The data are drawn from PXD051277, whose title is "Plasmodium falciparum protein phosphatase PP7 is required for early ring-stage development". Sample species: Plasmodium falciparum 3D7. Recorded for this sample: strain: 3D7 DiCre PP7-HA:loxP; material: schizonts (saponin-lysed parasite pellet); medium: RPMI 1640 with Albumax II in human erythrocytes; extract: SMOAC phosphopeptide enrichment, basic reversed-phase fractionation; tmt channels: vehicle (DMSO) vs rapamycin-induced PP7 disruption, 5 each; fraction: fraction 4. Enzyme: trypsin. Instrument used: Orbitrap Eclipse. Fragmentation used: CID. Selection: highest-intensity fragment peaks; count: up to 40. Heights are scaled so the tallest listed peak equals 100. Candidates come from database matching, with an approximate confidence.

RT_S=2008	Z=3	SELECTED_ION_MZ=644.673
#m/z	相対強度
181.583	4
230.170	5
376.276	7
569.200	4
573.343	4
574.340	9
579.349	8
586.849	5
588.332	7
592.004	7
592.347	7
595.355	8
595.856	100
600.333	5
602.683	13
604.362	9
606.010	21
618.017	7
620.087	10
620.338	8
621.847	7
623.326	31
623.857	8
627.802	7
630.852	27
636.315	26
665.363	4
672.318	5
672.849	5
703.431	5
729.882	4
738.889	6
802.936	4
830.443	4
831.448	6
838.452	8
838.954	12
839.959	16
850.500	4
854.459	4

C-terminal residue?
The residue is lysine (K).

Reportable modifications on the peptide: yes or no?
Affirmative: a TMT 6/10/11-plex tag on the N-terminus, a TMT 6/10/11-plex tag on K6, phosphorylation on S8 and a TMT 6/10/11-plex tag on K10.

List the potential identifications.
[TMT6plex]-SRDAEK[TMT6plex]DS[Phospho]EK[TMT6plex] - 99%

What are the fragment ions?
230.170 tag ion
376.276 y1
573.343 b6(2+)
574.340 y3-H3PO4
588.332 b3
621.847 b7-H2O(2+)
623.857 y7-H3PO4(2+)
630.852 b7(2+)
665.363 b8-H3PO4(2+)
672.318 y3
672.849 y7(2+)
729.882 b9-H3PO4(2+)

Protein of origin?
ATPase, putative (PF3D7_1112600, Q8IIN7), residues 34 to 43.

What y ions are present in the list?
y1, y3 and y7.

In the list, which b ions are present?
b3, b6 and b7.

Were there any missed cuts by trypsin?
n = 2; after R2 and K6.